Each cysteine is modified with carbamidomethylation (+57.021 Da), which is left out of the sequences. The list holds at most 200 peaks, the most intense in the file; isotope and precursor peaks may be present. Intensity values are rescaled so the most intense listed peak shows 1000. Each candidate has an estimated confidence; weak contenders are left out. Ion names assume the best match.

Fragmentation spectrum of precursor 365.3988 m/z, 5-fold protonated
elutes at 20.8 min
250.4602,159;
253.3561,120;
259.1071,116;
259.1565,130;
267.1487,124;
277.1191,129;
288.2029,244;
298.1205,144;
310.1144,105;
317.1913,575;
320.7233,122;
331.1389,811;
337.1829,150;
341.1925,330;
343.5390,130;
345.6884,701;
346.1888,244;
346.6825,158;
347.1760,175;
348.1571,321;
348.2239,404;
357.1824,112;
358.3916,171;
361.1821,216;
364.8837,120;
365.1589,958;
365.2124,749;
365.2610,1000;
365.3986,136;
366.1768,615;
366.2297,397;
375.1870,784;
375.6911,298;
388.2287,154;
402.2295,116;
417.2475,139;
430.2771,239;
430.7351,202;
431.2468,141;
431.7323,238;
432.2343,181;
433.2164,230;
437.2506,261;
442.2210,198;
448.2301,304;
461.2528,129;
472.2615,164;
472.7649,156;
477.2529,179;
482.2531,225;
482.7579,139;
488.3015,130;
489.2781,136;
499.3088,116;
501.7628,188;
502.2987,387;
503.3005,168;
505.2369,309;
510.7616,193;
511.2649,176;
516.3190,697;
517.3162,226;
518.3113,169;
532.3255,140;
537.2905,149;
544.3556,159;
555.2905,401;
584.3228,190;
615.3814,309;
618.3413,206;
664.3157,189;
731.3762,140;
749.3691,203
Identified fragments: 341.1925 y3+ +HGK; 555.2905 y5+ +VD; 346.6825 y6++ +H; 749.3691 y7+ +G; 375.1870 y7++; 250.4602 y7+++; 431.7323 y8++ +I; 482.2531 y9++ +T; 510.7616 y10++ +G; 477.2529 b4+; 345.6884 b6++ +VN; 402.2295 b7++ +I; 430.7351 b8++ +G; 501.7628 y10-H2O++; 472.2615 b9-H2O++; 365.3986 precursor^5; 310.1144 int DHG; 448.2301 int PHVN; 346.1888 b6++ iso1; 375.6911 y7++ iso1; 432.2343 y8++ iso1; 472.7649 b9-H2O++ iso1; 482.7579 y9++ iso1; 511.2649 y10++ iso1
Possible identities: {"NKPHVNIGTIGHVDHGK": "99%"}
Modified residues: none; Precursor mass error: -1.2 ppm; Matched intensity: 31%; Bonds covered: 9 of 16; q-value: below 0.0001; Precursor neutral mass: 1821.958 Da; Residues whose order the peaks leave open: N1-H4, V5-N6, V13-D14, H15-K17

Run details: Organism(s): Myxococcus xanthus. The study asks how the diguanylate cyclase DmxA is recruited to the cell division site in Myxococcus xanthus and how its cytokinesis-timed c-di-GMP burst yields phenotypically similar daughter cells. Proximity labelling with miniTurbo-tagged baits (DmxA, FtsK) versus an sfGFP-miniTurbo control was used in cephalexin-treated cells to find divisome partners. Sample details: material: cells; treatment: biotin 100 µM and cephalexin 35 µg/ml; time: 4 h; medium: 1% CTT liquid medium; extract: streptavidin enrichment of biotinylated proteins, on-bead tryptic digest. For digestion, trypsin was used. Data were collected with HCD fragmentation on Orbitrap Exploris 480.